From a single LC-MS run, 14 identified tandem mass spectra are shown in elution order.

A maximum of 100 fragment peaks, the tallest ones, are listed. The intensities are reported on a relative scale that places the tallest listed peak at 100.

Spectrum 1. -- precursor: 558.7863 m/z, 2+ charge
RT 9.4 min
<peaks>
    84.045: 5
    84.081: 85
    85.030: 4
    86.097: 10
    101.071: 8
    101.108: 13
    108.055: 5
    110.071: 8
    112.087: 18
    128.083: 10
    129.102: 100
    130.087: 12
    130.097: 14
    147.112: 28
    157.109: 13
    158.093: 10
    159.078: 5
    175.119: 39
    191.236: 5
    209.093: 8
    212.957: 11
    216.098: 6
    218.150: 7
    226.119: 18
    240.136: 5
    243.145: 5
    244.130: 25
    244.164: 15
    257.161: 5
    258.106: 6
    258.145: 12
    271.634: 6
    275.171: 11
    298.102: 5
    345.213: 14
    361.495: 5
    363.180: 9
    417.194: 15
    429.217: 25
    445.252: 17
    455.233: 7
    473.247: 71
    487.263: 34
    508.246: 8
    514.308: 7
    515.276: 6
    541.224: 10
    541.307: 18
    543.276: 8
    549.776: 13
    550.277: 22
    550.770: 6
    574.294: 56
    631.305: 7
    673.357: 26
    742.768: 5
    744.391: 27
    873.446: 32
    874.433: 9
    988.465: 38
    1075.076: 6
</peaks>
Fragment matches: 175.119 -> y1+; 487.263 -> y5+; 574.294 -> y6+; 673.357 -> y7+; 744.391 -> y8+; 873.446 -> y9+; 988.465 -> y10+; 244.130 -> b2+; 543.276 -> b5+; 157.109 -> y1-H2O+; 158.093 -> y1-NH3+; 226.119 -> b2-H2O+; 101.108 -> a1+; 549.776 -> precursor-H2O++; 550.277 -> precursor-NH3++; 216.098 -> internal GAS; 258.145 -> internal AVS; 84.045 -> immonium E-H2O; 84.081 -> immonium K-NH3; 112.087 -> immonium R-NH3
Candidates, best first:
  KDEAVSPGASR: very high, 99%

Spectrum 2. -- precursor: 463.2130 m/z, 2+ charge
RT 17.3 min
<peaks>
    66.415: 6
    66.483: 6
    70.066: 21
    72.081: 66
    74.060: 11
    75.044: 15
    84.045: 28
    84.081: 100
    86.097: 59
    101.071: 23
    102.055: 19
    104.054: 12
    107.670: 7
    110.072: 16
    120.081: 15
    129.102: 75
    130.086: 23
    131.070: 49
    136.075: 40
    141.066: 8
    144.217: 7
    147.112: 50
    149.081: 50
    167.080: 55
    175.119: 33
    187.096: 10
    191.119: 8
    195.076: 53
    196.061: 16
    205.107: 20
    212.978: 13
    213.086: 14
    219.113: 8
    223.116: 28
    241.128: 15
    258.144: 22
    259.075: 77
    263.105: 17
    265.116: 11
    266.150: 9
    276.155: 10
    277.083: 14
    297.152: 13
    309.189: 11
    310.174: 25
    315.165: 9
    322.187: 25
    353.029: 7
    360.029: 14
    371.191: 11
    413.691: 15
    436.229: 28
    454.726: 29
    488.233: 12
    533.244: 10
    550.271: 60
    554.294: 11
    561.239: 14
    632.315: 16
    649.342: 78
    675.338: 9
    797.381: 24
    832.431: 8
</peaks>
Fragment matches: 175.119 -> y1+; 322.187 -> y2+; 436.229 -> y3+; 550.271 -> y4+; 649.342 -> y5+; 277.083 -> b2+; 533.244 -> y4-NH3+; 632.315 -> y5-NH3+; 213.086 -> b2-CH4SO+; 259.075 -> b2-H2O+; 102.055 -> a1+; 72.081 -> immonium V; 84.045 -> immonium E-H2O; 104.054 -> immonium M; 120.081 -> immonium F
Candidates, best first:
  EM(ox)VNNFR: very high, 99%

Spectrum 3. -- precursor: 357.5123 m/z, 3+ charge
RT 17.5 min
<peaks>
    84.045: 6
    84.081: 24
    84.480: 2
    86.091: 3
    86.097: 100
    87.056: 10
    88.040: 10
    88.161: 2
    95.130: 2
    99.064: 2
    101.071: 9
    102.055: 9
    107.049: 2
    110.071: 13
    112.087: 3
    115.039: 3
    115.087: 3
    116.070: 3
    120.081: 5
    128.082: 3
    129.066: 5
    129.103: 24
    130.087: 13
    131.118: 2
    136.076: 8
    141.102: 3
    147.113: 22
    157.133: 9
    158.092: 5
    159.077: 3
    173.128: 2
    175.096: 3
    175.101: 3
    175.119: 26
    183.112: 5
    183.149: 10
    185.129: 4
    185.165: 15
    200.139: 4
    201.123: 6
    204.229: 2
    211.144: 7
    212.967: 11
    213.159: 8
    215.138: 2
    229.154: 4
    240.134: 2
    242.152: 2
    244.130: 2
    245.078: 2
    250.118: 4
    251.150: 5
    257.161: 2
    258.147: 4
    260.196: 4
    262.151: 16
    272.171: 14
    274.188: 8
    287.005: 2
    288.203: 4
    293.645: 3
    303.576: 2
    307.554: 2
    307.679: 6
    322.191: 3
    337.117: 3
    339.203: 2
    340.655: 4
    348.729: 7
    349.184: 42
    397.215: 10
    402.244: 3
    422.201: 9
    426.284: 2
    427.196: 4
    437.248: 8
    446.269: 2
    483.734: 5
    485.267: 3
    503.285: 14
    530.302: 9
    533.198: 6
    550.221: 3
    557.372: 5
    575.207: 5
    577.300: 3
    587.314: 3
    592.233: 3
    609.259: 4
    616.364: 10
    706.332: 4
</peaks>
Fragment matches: 175.119 -> y1+; 262.151 -> y2+; 349.184 -> y3+; 175.096 -> y3++; 577.300 -> y5+; 706.332 -> y6+; 422.201 -> y7++; 609.259 -> b5+; 158.092 -> y1-NH3+; 592.233 -> b5-NH3+; 87.056 -> a1+; 200.139 -> a2+; 84.045 -> immonium E-H2O; 86.097 -> immonium L/I; 88.040 -> immonium D; 102.055 -> immonium E; 110.071 -> immonium H; 112.087 -> immonium R-NH3
Candidates, best first:
  NLHEDLSSR: very high, 99%

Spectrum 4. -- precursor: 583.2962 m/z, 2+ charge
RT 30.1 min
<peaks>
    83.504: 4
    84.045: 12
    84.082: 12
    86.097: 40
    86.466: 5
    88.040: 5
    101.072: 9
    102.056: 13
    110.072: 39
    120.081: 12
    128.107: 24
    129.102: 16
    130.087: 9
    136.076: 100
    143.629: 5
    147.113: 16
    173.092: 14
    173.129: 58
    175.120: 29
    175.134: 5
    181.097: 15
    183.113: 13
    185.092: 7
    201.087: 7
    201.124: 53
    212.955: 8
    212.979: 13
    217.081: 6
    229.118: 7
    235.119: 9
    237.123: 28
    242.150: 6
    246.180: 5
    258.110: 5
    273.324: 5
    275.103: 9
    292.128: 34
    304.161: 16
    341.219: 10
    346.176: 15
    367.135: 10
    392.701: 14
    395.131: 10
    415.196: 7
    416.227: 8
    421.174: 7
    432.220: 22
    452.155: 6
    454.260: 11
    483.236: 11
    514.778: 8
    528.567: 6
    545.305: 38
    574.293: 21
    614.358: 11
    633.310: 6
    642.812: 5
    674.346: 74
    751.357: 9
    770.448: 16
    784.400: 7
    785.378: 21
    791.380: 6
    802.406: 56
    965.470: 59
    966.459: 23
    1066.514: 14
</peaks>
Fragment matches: 175.120 -> y1+; 304.161 -> y2+; 432.220 -> y3+; 545.305 -> y4+; 674.346 -> y5+; 802.406 -> y6+; 965.470 -> y7+; 483.236 -> y7++; 1066.514 -> y8+; 201.124 -> b2+; 415.196 -> y3-NH3+; 784.400 -> y6-H2O+; 785.378 -> y6-NH3+; 392.701 -> y6-H2O++; 183.113 -> b2-H2O+; 346.176 -> b3-H2O+; 173.129 -> a2+; 574.293 -> precursor-H2O++; 242.150 -> internal LQ; 258.110 -> internal QE; 292.128 -> internal YQ; 421.174 -> internal YQE; 84.045 -> immonium E-H2O; 86.097 -> immonium L/I; 101.072 -> immonium Q; 102.056 -> immonium E; 136.076 -> immonium Y
Candidates, best first:
  VTYQELQER: very high, 99%

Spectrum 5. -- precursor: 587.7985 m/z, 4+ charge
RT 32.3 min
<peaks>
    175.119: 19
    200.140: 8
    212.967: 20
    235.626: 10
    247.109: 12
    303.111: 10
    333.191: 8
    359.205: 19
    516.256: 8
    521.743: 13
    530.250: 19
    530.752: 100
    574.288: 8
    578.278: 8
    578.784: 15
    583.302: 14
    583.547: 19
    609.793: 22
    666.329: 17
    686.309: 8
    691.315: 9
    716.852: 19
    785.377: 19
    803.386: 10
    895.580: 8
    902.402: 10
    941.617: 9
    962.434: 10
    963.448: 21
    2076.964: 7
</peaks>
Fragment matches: 175.119 -> y1+; 333.191 -> y3+; 235.626 -> y4++; 902.402 -> y8+; 609.793 -> y11++; 666.329 -> y12++; 716.852 -> y13++; 803.386 -> b7+; 686.309 -> b6-H2O+; 785.377 -> b7-H2O+; 583.302 -> precursor-H2O++++; 583.547 -> precursor-NH3++++
Candidates, best first:
  EPYKGEVITLTSKEDSTHGTR: high, 90%

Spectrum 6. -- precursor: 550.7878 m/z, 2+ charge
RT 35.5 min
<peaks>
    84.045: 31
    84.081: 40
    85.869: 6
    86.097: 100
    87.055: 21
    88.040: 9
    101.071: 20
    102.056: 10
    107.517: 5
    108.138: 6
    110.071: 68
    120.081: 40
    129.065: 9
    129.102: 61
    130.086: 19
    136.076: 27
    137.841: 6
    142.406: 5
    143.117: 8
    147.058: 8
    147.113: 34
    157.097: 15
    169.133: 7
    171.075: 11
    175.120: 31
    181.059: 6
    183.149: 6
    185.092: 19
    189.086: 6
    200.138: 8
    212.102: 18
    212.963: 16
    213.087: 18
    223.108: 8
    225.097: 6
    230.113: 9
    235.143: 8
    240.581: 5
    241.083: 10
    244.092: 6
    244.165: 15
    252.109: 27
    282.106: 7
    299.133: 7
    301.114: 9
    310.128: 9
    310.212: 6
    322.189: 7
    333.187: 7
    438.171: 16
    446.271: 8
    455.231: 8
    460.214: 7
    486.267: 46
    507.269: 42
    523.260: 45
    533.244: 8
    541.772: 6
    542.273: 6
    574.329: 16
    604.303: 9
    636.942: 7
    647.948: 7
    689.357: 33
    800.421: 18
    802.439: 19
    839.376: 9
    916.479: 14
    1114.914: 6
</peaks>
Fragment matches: 175.120 -> y1+; 333.187 -> y3+; 446.271 -> y4+; 574.329 -> y5+; 689.357 -> y6+; 802.439 -> y7+; 916.479 -> y8+; 507.269 -> y9++; 185.092 -> b2+; 299.133 -> b3+; 282.106 -> b3-NH3+; 157.097 -> a2+; 542.273 -> precursor-NH3++; 84.045 -> immonium Q-NH3; 86.097 -> immonium L/I; 87.055 -> immonium N; 88.040 -> immonium D; 101.071 -> immonium Q
Candidates, best first:
  SPNIDQLASR: very high, 99%

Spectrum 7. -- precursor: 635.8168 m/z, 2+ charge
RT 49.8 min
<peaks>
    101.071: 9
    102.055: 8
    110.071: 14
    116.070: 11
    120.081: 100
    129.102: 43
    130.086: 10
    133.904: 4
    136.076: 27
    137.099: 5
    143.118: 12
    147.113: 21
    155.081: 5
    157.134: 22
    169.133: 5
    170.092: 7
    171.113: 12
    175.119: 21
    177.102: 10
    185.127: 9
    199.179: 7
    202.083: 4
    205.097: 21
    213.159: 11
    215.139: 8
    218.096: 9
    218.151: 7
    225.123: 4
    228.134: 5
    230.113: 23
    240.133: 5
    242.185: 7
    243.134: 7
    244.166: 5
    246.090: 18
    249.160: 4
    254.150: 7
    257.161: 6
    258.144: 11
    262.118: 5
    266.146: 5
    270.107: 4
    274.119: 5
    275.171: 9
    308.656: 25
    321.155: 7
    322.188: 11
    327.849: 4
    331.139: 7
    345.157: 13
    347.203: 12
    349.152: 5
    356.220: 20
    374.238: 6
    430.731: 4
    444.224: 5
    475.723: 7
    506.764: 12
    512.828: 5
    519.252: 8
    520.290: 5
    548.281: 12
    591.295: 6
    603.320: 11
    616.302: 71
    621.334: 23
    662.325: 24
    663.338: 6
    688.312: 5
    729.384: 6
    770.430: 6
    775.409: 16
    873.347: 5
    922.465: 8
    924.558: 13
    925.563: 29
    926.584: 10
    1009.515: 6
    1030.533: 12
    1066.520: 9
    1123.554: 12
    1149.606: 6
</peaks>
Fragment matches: 147.113 -> y1+; 275.171 -> y2+; 374.238 -> y3+; 548.281 -> y4+; 662.325 -> y5+; 775.409 -> y6+; 922.465 -> y7+; 1009.515 -> y8+; 1066.520 -> y9+; 1123.554 -> y10+; 205.097 -> b2+; 262.118 -> b3+; 349.152 -> b4+; 129.102 -> y1-H2O+; 130.086 -> y1-NH3+; 257.161 -> y2-H2O+; 258.144 -> y2-NH3+; 331.139 -> b4-H2O+; 591.295 -> b6-H2O+; 177.102 -> a2+; 321.155 -> a4+; 202.083 -> internal GGS; 101.071 -> immonium Q; 120.081 -> immonium F
Candidates, best first:
  FGGSFLNC(pam)VQK: very high, 99%
Likely also present: RTYVTPPGTGFLPGDTAR, 3+, precursor 636.00. Ions: 175.119 -> y1+; 347.203 -> y3+; 519.252 -> y5+; 616.302 -> y6+; 621.334 -> b5+; 729.384 -> y7+; 1030.533 -> b10+

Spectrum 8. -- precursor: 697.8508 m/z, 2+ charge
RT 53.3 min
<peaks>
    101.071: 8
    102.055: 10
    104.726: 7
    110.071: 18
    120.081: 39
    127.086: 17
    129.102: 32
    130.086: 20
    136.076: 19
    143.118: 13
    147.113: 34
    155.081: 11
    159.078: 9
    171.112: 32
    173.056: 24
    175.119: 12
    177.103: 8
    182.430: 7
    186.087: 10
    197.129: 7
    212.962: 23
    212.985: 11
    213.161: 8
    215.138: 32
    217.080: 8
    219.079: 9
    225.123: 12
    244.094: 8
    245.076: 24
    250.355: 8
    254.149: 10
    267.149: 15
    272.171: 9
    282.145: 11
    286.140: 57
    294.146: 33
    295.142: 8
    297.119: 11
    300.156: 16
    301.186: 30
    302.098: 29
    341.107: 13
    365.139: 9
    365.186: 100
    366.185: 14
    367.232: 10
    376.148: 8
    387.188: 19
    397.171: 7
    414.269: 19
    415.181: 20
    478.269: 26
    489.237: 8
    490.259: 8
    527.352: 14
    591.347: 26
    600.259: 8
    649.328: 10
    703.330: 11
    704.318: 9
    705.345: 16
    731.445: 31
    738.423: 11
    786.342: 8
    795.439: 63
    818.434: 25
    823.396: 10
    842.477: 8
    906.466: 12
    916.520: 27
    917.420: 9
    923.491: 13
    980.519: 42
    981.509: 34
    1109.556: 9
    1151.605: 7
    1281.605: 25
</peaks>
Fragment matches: 147.113 -> y1+; 294.146 -> y2+; 365.186 -> y3+; 478.269 -> y4+; 591.347 -> y5+; 738.423 -> y6+; 795.439 -> y7+; 923.491 -> y8+; 980.519 -> y9+; 1109.556 -> y10+; 1281.605 -> y12+; 171.112 -> b2+; 286.140 -> b3+; 415.181 -> b4+; 600.259 -> b6+; 917.420 -> b9+; 129.102 -> y1-H2O+; 130.086 -> y1-NH3+; 301.186 -> y3-CH4SO+; 414.269 -> y4-CH4SO+; 527.352 -> y5-CH4SO+; 731.445 -> y7-CH4SO+; 906.466 -> y8-NH3+; 916.520 -> y9-CH4SO+; 397.171 -> b4-H2O+; 786.342 -> b8-H2O+; 143.118 -> a2+; 387.188 -> a4+; 173.056 -> internal GD; 186.087 -> internal GQ; 217.080 -> internal DE-CO; 219.079 -> internal AM(ox); 245.076 -> internal DE; 302.098 -> internal GDE; 101.071 -> immonium Q; 102.055 -> immonium E; 120.081 -> immonium F
Candidates, best first:
  IGDEGQGFLIAM(ox)K: very high, 99%
Likely also present: ELGLYLNTSGQAK, 2+, precursor 697.37. Ions: 300.156 -> b3+; 490.259 -> y5+; 705.345 -> y7+; 818.434 -> y8+; 1151.605 -> y11+

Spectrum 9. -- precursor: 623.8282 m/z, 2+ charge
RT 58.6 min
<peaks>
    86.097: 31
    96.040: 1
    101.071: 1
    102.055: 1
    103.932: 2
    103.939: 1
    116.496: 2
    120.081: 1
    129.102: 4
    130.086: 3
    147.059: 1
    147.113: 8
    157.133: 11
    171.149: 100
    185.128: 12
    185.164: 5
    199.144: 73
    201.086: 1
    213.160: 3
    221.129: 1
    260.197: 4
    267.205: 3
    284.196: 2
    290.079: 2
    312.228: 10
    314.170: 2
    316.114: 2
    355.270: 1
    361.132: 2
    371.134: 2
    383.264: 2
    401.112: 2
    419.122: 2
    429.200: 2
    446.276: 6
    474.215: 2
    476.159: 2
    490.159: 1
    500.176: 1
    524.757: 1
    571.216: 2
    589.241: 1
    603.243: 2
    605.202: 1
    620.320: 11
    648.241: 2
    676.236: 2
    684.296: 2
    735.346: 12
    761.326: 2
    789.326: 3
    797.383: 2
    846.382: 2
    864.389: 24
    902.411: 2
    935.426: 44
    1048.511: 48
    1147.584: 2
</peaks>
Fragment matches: 147.113 -> y1+; 260.197 -> y2+; 446.276 -> y3+; 620.320 -> y4+; 735.346 -> y5+; 864.389 -> y6+; 935.426 -> y7+; 1048.511 -> y8+; 524.757 -> y8++; 1147.584 -> y9+; 199.144 -> b2+; 312.228 -> b3+; 383.264 -> b4+; 129.102 -> y1-H2O+; 130.086 -> y1-NH3+; 846.382 -> y6-H2O+; 171.149 -> a2+; 355.270 -> a4+; 157.133 -> internal LA-CO; 185.128 -> internal LA; 185.164 -> internal VL-CO; 201.086 -> internal AE; 213.160 -> internal VL; 284.196 -> internal VLA; 290.079 -> internal DC(pam); 314.170 -> internal LAE; 316.114 -> internal AED; 361.132 -> internal C(pam)W; 401.112 -> internal EDC(pam)-H2O; 419.122 -> internal EDC(pam); 429.200 -> internal LAED; 474.215 -> internal C(pam)WL; 476.159 -> internal DC(pam)W; 490.159 -> internal AEDC(pam); 589.241 -> internal DC(pam)WL; 605.202 -> internal EDC(pam)W; 86.097 -> immonium L/I; 102.055 -> immonium E
Candidates, best first:
  VVLAEDC(pam)WLK: very high, 99%

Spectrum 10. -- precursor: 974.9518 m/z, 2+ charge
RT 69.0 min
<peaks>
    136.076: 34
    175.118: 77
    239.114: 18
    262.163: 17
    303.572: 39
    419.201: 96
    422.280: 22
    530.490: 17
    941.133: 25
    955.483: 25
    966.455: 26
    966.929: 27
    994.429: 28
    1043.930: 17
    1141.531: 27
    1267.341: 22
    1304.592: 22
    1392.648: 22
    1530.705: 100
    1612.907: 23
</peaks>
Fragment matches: 175.118 -> y1+; 955.483 -> y7+; 1141.531 -> y9+; 1304.592 -> y10+; 1530.705 -> y12+; 419.201 -> b3+; 994.429 -> b8+; 966.455 -> precursor-NH3++; 136.076 -> immonium Y
Candidates, best first:
  FRDPEYGEWFGYLNR: high, 90%

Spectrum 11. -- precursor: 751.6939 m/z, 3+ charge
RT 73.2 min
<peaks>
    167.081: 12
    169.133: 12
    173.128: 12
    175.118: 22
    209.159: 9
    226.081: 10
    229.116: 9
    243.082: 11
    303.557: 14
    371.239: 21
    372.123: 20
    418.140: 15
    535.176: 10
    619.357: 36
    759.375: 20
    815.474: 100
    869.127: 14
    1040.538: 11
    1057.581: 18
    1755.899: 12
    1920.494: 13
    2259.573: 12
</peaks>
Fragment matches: 175.118 -> y1+; 371.239 -> y3+; 619.357 -> y5+; 815.474 -> y7+; 1057.581 -> y9+; 243.082 -> b2-H2O+; 372.123 -> b3-H2O+; 418.140 -> internal C(pam)NE
Candidates, best first:
  EMEYIC(pam)NELNQPVTFPVR: high, 90%

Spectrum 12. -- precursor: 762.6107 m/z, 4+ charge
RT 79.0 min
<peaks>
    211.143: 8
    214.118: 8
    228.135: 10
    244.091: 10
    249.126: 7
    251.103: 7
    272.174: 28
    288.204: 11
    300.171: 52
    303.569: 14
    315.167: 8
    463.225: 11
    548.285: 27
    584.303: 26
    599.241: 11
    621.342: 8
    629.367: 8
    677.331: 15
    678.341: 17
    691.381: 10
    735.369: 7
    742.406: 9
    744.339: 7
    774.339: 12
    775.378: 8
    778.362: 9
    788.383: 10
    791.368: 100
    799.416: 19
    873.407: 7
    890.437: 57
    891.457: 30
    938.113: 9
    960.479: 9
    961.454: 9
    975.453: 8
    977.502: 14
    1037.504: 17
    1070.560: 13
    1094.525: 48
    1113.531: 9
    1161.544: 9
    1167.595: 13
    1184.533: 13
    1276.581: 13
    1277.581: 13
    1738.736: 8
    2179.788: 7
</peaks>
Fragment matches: 288.204 -> y2+; 548.285 -> y4+; 677.331 -> y5+; 791.368 -> y6+; 890.437 -> y7+; 1037.504 -> y8+; 1094.525 -> y9+; 300.171 -> b2+; 778.362 -> b6+; 977.502 -> b8+; 788.383 -> b13++; 774.339 -> y6-NH3+; 873.407 -> y7-NH3+; 1184.533 -> y20-NH3++; 960.479 -> b8-NH3+; 272.174 -> a2+; 214.118 -> internal VN; 244.091 -> internal NE; 251.103 -> internal YS; 315.167 -> internal DKA; 599.241 -> internal PEAWD
Candidates, best first:
  LWYTVDKAPEAWDYSQGFVNEEMIR: high, 90%

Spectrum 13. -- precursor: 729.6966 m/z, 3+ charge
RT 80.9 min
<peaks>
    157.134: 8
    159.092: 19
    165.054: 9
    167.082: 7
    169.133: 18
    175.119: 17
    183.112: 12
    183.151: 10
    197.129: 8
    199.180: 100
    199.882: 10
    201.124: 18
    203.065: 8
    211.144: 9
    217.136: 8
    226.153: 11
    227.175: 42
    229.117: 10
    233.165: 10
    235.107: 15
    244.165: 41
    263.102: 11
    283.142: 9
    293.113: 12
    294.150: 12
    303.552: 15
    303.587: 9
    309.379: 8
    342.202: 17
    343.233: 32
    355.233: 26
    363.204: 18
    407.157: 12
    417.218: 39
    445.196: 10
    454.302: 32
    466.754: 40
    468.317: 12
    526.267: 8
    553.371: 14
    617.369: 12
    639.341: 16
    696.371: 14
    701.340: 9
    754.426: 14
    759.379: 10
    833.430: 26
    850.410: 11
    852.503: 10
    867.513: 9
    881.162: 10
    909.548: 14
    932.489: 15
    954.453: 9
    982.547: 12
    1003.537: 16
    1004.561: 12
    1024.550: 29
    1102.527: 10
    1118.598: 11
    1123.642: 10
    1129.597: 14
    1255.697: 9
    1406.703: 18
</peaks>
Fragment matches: 244.165 -> y2+; 454.302 -> y4+; 617.369 -> y5+; 754.426 -> y6+; 867.513 -> y7+; 982.547 -> y8+; 1129.597 -> y9+; 1406.703 -> y11+; 227.175 -> b2+; 342.202 -> b3+; 226.153 -> y2-H2O+; 759.379 -> y12-H2O++; 199.180 -> a2+; 407.157 -> internal YEN
Candidates, best first:
  LLDFYENYFDIHYPLPK: very high, 99%

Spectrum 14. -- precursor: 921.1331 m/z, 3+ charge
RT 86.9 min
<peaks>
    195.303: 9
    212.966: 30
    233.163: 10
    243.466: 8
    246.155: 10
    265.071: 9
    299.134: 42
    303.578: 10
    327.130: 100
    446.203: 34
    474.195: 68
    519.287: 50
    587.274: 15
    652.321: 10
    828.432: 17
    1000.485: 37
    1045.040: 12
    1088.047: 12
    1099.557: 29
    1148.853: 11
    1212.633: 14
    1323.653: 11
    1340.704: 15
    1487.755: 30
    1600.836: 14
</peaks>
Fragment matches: 519.287 -> y4+; 828.432 -> y7+; 1000.485 -> y9+; 1099.557 -> y10+; 1212.633 -> y11+; 1340.704 -> y12+; 1487.755 -> y13+; 1600.836 -> y14+; 1088.047 -> y20++; 327.130 -> b4+; 474.195 -> b5+; 587.274 -> b6+; 1323.653 -> y12-NH3+; 299.134 -> a4+; 446.203 -> a5+
Candidates, best first:
  (pyro)-QSGAFLSTSEGLIFQLVGDATHPQFK: high, 90%

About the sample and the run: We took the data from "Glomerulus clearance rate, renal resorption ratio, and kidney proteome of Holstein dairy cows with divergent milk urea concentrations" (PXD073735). Sample: Bos taurus. The sample: strain: German Holstein; material: kidney cortex and medulla; medium: total mixed ration, 15% crude protein. The proteins underwent trypsin digestion. Instrument: Q Exactive HF.